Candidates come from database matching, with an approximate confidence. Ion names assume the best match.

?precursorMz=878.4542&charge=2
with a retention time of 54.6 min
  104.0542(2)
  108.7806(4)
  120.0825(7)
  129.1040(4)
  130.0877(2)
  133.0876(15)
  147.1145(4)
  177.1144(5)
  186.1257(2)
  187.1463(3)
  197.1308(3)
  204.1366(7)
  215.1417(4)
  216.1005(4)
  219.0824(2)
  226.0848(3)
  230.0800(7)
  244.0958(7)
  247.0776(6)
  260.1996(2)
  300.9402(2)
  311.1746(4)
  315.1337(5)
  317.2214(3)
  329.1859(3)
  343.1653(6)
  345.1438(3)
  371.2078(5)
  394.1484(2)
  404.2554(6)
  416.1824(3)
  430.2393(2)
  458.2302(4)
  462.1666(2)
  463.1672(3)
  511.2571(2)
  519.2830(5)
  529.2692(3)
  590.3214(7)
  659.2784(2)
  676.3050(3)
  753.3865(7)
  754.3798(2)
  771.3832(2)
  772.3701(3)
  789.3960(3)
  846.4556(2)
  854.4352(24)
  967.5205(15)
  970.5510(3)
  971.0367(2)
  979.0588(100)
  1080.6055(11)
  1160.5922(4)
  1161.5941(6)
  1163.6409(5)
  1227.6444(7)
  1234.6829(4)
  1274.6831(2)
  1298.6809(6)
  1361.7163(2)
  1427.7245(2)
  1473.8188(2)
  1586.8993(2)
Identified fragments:
  854.4352 y8
  967.5205 y9
  1080.6055 y10
  1227.6444 y11
  753.3865 y7
  204.1366 y2
  590.3214 y6
  1298.6809 y12
  404.2554 y4
  1163.6409 y11-CH4SO
  519.2830 y5
  315.1337 NEA internal
  215.1417 b2
  458.2302 b4
  129.1040 y1-H2O
  147.1145 y1
  311.1746 b3-H2O
  1234.6829 y12-CH4SO
  676.3050 b6
  187.1463 a2
  197.1308 b2-H2O
  345.1438 TNE internal
  789.3960 b7
  529.2692 b5
  416.1824 TNEA internal
  329.1859 b3
  317.2214 y3
  772.3701 b7-NH3
  846.4556 precursor-CH4SO²⁺
  771.3832 y14²⁺
  659.2784 b6-NH3
  104.0542 M immonium
  1427.7245 y13
  186.1257 y2-H2O
  130.0877 y1-NH3
  511.2571 b5-H2O
Interpretation: LTNEAM[+15.9949]LITYADSLGK
P(correct): 99%
Alternative assignments: none in contention
Mods: oxidation on M6
Formula: C76H126N18O27S
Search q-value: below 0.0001
Order taken from the database: L1-T2

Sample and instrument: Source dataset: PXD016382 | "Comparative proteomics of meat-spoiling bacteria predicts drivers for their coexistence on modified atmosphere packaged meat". The sample: material: bacterial cells; medium: meat simulation medium; time: exponential growth phase. Peptides were generated by digestion with trypsin. Which instrument and fragmentation? Q Exactive HF-X and HCD.